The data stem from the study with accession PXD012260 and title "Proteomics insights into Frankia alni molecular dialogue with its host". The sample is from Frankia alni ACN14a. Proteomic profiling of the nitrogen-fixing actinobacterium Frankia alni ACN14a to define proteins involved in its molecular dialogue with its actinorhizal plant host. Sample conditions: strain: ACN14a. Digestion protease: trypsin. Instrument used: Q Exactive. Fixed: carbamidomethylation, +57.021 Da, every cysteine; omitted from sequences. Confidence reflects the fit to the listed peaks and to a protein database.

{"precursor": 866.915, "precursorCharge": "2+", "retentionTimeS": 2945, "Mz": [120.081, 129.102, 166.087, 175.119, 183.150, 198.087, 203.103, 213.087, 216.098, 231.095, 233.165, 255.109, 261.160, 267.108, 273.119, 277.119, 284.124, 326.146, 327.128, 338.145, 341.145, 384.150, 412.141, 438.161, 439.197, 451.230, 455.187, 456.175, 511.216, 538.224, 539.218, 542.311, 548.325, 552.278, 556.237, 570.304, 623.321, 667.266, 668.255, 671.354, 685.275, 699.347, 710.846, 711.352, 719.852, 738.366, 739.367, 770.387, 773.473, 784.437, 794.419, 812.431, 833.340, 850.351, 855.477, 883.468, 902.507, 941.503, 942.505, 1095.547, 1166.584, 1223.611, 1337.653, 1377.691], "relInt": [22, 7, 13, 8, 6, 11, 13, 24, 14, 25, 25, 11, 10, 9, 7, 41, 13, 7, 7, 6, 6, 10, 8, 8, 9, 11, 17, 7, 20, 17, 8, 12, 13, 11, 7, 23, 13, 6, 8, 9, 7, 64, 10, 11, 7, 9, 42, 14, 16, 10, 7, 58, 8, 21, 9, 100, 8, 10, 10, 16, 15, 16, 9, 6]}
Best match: FITAHEIAPDAGNTEF (confidence 99%)
Mods: none
Chemical formula: C78H113N19O26
Explained intensity: 67%
Backbone bonds with an ion: 11 of 15
From protein: Carveol dehydrogenase ((+)-trans-carveol dehydrogenase) (CDH), NAD(P)-binding domain (FRAAL3338, Q0RKH6)
Position in protein: 245-260
Protein's organism: Frankia alni
Observed mass: 1731.815 Da
Order not shown by the fragments: F1-I2, T3-H5, P9-D10
Labelled peaks: 120.081 Imm-F | 166.087 y1 | 198.087 int(NT-H2O) | 213.087 int(PD) | 216.098 int(NT) | 233.165 a2 | 255.109 int(GNT-H2O) | 261.160 b2 | 267.108 int(HE) | 273.119 int(GNT) | 277.119 y2-H2O | 284.124 int(APD) | 338.145 int(AHE) | 341.145 int(PDAG) | 439.197 int(TAHE) | 451.230 int(AHEI) | 455.187 int(PDAGN) | 542.311 a5 | 556.237 int(PDAGNT) | 570.304 b5 | 671.354 a6 | 699.347 b6 | 710.846 b14-H2O++ | 711.352 b14-H2O++ iso1 | 719.852 b14++ | 784.437 a7 | 794.419 b7-H2O | 812.431 b7 | 833.340 y8-NH3 | 850.351 y8 | 855.477 a8 | 883.468 b8 | 1095.547 b10 | 1166.584 b11 | 1223.611 b12 | 1337.653 b13